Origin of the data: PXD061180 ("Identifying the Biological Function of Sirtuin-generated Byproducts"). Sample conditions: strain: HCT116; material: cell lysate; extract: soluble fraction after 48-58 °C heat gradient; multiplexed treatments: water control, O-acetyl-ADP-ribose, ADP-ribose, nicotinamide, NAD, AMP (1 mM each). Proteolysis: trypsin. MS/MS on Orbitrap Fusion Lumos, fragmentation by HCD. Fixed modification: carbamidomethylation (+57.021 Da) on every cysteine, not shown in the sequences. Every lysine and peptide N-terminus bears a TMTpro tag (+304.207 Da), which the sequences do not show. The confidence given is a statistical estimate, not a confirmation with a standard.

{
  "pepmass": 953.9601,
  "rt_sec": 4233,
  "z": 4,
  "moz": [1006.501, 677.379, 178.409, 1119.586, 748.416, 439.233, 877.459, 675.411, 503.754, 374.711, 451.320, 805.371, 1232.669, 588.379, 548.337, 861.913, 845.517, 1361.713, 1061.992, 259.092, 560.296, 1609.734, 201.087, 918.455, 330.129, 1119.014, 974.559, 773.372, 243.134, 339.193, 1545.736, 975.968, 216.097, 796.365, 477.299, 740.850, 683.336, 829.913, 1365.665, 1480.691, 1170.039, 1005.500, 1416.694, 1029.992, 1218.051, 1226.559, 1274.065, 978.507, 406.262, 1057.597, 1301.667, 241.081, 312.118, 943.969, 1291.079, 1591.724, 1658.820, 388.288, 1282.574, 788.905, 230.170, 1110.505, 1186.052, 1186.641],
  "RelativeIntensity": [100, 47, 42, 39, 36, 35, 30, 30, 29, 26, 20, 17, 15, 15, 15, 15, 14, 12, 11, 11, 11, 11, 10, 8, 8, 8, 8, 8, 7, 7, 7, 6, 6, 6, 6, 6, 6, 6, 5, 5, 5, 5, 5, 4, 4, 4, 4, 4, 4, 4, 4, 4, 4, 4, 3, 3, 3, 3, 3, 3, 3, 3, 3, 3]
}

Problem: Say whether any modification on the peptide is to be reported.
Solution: Reportable modification: yes; oxidation on M23.

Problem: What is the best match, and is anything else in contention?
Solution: TAAEAEEILENTNGDDLIEDDEM(+15.99)EGISHK, probability 99%

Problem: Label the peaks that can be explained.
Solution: internal AE (201.09), internal NT (216.10), internal EE-18 (241.08), internal EI (243.13), internal EE (259.09), internal EAE-18 (312.12), internal EAE (330.13), b1 (406.26), y1 (451.32), b2 (477.30), b3 (548.34), y2 (588.38), y3 (675.41), b4 (677.38), y9^2 (683.34), y10^2 (740.85), b5 (748.42), y11-64^2 (773.37), y11-18^2 (796.37), y11^2 (805.37), y12-64^2 (829.91), y5 (845.52), y12^2 (861.91), b6 (877.46), y13^2 (918.46), y14-64^2 (943.97), y6 (974.56), y14^2 (975.97), a7 (978.51), b7 (1006.50), y16-64^2 (1029.99), y7-64 (1057.60), y16^2 (1061.99), y17-17^2 (1110.51), y17^2 (1119.01), b8 (1119.59), y8-64 (1186.64), y19-17^2 (1218.05), y19^2 (1226.56), b9 (1232.67), y20-17^2 (1282.57), y20^2 (1291.08), y9-64 (1301.67), b10 (1361.71), y9 (1365.67), y10-64 (1416.69), y10 (1480.69), y11-64 (1545.74), y11-18 (1591.72), y11 (1609.73), y12-64 (1658.82)

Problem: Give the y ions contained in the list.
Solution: y1, y2, y3, y5, y6, y9, y10, y11, y12, y13, y14, y16, y17, y19 and y20.

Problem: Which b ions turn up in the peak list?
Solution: b1, b2, b3, b4, b5, b6, b7, b8, b9 and b10.